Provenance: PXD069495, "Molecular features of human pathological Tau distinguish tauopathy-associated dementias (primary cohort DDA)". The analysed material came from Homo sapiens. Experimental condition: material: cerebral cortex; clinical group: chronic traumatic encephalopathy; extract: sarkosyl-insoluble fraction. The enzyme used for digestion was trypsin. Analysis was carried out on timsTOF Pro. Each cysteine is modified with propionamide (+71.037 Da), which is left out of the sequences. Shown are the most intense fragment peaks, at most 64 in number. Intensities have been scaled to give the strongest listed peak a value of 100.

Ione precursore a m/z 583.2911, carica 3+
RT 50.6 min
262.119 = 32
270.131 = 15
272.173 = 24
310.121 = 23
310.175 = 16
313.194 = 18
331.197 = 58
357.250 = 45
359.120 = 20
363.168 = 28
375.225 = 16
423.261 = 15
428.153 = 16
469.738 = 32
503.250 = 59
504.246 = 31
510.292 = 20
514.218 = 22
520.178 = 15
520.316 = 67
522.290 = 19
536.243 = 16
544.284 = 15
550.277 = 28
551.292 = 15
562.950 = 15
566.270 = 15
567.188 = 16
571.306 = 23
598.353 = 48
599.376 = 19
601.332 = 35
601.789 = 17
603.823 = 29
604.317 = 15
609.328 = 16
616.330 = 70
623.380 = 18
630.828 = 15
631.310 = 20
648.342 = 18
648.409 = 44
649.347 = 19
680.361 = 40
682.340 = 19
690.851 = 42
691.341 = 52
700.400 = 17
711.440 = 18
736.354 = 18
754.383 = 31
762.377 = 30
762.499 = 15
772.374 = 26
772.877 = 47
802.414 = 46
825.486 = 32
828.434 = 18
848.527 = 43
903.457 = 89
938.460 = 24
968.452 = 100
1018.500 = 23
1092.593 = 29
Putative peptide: GFYCNDESIKYPLK
Est. probability: 0.99
Also possible: nothing close
PTMs: only the fixed ones
Chemical formula: C80H118N18O24S
Monoisotopic mass: 1746.8287 Da
Precursor mass error: +13.0 ppm
Intensity explained: 21%
Backbone bonds with an ion: 8 of 13
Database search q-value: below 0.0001
Source protein: Phospholipid phosphatase 3 (PLPP3, O14495)
Residues: 65-78
Neutral mass: 1746.851 Da
Order not shown by the fragments: G1-F2, D6-E7, S8-I9, P12-K14
What each peak is: 357.25 (y3), 520.32 (y4), 603.82 (y10^2), 648.41 (y5), 682.34 (y11-NH3^2), 690.85 (y11^2), 772.37 (y12^2), 772.88 (y12^2 isotope), 848.53 (y7), 1092.59 (y9)